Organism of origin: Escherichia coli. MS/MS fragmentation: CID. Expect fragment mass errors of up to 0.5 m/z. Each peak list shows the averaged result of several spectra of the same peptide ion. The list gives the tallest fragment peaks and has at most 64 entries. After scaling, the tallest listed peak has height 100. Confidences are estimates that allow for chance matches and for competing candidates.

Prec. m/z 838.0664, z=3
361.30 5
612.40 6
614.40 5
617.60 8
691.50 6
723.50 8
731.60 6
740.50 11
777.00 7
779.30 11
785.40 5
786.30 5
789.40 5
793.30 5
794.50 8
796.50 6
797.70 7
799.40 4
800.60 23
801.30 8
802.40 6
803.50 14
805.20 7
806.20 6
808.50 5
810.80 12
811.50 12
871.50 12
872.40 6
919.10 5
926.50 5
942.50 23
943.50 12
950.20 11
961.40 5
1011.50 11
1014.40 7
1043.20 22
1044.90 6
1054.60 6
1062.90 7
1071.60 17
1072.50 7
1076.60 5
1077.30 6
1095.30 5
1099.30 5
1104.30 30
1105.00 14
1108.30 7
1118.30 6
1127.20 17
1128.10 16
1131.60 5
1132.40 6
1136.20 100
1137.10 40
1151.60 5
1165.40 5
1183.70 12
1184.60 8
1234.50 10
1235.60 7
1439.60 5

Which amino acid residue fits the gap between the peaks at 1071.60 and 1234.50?
Difference 162.90, in line with tyrosine (Y) (residue mass 163.06).

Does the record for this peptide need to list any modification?
Yes, as follows: oxidation on M9.

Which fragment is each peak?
{"361.30": "y3 +TIK", "612.40": "y5 +NH", "740.50": "y6 +Q", "871.50": "y7 +M", "942.50": "y8 +A", "1071.60": "y9 +E", "1234.50": "y10 +Y", "691.50": "y11 2+ +F", "950.20": "y16 2+", "1043.20": "y18 2+ +GE", "1136.20": "y20 2+ +GE", "800.60": "y21 3+ +K", "614.40": "b6", "961.40": "b9 +AEM[Oxidation]", "1131.60": "b11 +LG", "1076.60": "b19 2+", "1183.70": "b21 2+ +TI", "723.50": "y6-NH3", "1054.60": "y9-NH3", "796.50": "b8-H2O", "1127.20": "b20 2+ or y20-H2O 2+", "872.40": "y7 iso1", "1072.50": "y9 iso1", "1235.60": "y10 iso1"}

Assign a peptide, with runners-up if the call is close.
IKGEGEAEM[Oxidation]LGFYEAMQNHTIK
Assignment confidence: 99%
Lower-ranked matches: n/a